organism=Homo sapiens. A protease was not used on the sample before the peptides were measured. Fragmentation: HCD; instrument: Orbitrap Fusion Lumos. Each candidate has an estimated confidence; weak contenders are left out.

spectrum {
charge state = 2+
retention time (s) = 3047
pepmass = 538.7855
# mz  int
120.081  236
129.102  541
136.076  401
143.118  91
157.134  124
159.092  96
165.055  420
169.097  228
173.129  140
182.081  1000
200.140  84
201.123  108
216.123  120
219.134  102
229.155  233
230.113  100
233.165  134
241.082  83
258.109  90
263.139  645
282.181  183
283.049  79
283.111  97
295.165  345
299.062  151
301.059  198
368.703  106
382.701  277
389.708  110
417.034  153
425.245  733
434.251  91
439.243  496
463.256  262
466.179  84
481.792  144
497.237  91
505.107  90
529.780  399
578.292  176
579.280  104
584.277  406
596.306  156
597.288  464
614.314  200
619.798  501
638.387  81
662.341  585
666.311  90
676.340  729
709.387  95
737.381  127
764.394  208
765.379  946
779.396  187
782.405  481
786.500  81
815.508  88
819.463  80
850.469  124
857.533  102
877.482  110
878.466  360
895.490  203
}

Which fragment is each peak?
- imm(Y), 136.08
- int PA, 169.10
- y1, 182.08
- a2, 230.11
- b2-17, 241.08
- b2, 258.11
- int PAI, 282.18
- y2, 295.17
- b7-18^2+, 382.70
- b8-18^2+, 439.24
- y4, 463.26
- b4-18, 497.24
- prec-18^2+, 529.78
- b5-18, 596.31
- b5-17, 597.29
- b5, 614.31
- b7-18, 764.39
- b7-17, 765.38
- b7, 782.41
- y7, 819.46
- b8-18, 877.48
- b8-17, 878.47
- b8, 895.49

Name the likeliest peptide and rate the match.
QEEKVPAIY, confident

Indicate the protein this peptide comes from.
Carbamoyl-phosphate synthase [ammonia], mitochondrial (CPS1, P31327), residues 154 to 162.

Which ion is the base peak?
The peak at m/z 182.081 is the ion y1, which here means the last residue (Y), charge 1+.

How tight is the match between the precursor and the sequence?
Referenced to the computed m/z of 538.7848, the error is +1.4 ppm.